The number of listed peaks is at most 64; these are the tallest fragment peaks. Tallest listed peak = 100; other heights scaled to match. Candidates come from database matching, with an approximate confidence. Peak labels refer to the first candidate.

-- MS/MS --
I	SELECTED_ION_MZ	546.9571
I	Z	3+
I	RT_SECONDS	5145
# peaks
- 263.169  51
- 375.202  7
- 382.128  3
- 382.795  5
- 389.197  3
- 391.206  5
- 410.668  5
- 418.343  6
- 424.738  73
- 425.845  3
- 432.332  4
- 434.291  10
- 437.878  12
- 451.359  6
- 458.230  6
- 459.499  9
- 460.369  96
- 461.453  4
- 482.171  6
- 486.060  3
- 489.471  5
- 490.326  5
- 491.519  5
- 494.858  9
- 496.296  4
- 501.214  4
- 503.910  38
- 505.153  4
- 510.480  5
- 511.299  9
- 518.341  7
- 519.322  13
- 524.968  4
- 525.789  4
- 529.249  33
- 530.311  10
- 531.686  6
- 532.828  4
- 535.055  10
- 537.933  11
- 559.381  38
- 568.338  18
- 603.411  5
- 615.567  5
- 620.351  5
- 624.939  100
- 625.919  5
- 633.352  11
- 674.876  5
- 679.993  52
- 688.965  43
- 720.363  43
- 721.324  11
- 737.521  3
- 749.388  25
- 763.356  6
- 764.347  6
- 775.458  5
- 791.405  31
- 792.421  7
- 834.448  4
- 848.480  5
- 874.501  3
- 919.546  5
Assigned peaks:
391.206  y3
620.351  b3
633.352  y5
720.363  y6
749.388  b4
791.405  y7
792.421  y7 M+1
848.480  b5
919.546  b6
First choice: [+304.2071]-SVEEVASEIQPF [fair]
Observed mass: 1637.849 Da

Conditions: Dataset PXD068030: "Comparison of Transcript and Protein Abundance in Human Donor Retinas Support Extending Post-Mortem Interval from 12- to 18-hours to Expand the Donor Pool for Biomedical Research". In terms of species, the sample is from Homo sapiens. Sample conditions: material: retina (macular punch inferior to fovea); mixed in multiplex: post-mortem interval 12 h and 18 h, 7 donors; fraction: high pH fraction 20% acetonitrile. The digestion used trypsin. Precursors were fragmented using CID; instrument: Orbitrap Eclipse.